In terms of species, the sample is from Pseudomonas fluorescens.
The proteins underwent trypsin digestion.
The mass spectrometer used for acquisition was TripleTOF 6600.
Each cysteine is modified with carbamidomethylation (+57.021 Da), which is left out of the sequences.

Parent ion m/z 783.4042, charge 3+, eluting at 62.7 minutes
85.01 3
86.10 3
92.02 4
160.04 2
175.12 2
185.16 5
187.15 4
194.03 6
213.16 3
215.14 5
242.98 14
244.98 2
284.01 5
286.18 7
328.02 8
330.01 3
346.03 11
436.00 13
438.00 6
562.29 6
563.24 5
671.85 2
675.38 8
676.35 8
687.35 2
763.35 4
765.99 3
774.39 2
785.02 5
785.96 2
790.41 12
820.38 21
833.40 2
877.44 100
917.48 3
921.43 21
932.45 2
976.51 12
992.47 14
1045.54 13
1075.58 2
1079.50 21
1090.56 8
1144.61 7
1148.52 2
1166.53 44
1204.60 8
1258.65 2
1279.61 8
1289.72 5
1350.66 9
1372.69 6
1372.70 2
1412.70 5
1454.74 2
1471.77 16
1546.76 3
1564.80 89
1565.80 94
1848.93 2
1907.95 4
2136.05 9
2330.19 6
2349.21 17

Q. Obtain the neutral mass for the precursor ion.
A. The value is 2347.191 Da, the product of (m/z − 1.00728) and 3.

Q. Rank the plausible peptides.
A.
- VLNNPEHLQVNNVSDLNATTR - 0.99

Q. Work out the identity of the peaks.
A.
imm(L/I) 86.10
y1 175.12
a2 185.16
b2 213.16
y5 562.29
y6 675.38
y7 790.41
y8 877.44
b8 917.48
y9 976.51
b9 1045.54
y10 1090.56
b10 1144.61
y11 1204.60
b11 1258.65
b12 1372.70
b13-NH3 1454.74
b13 1471.77
y17 1907.95
y19 2136.05
Likely interfering peptide: TLALSSATGSLSDADR, charge 2, m/z 782.90; its peaks: b2 215.14, b3 286.18, y5 563.24, y7 763.35, y8 820.38, y9 921.43, y10 992.47, y11 1079.50, y12 1166.53, y13 1279.61, y14 1350.66